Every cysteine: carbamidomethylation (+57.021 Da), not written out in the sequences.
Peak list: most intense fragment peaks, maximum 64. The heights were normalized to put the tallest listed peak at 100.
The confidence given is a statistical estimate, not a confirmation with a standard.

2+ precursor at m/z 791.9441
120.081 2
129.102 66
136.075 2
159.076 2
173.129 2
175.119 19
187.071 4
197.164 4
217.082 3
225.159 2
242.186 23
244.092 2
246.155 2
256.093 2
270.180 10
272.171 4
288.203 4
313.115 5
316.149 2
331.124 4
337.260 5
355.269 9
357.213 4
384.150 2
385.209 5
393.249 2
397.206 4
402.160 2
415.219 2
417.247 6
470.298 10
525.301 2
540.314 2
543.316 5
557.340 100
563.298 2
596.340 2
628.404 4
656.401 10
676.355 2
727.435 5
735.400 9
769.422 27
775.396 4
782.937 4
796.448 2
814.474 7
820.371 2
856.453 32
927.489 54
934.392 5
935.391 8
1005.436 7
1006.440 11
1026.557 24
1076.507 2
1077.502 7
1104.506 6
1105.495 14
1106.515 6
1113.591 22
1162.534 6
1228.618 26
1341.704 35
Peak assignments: {"175.119": "y1", "246.155": "y2", "769.422": "y7", "385.209": "y7++", "856.453": "y8", "927.489": "y9", "1113.591": "y11", "1228.618": "y12", "1341.704": "y13", "735.400": "y14++", "242.186": "b2", "355.269": "b3", "470.298": "b4", "656.401": "b6", "727.435": "b7", "814.474": "b8", "1026.557": "b10", "540.314": "y5-NH3", "225.159": "b2-NH3", "337.260": "b3-H2O", "796.448": "b8-H2O", "628.404": "a6", "782.937": "precursor-H2O++", "159.076": "int. AS", "316.149": "int. LDS", "357.213": "int. KLD", "415.219": "int. LDSV"}
Suggested sequence: LKLDSVASPDPTLAR (0.99)
PTMs: none
Chemical formula: C69H119N19O23
Mass error: +0.6 ppm
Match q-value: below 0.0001
Protein match: EF-hand domain-containing protein (FRAAL2455, Q0RMZ2)
Precursor neutral mass: 1581.874 Da
Order taken from the database: S5-V6, P9-D10, P11-L13

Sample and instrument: The sample originates from Frankia alni ACN14a. Proteolytic enzyme: trypsin. The instrument was Q Exactive.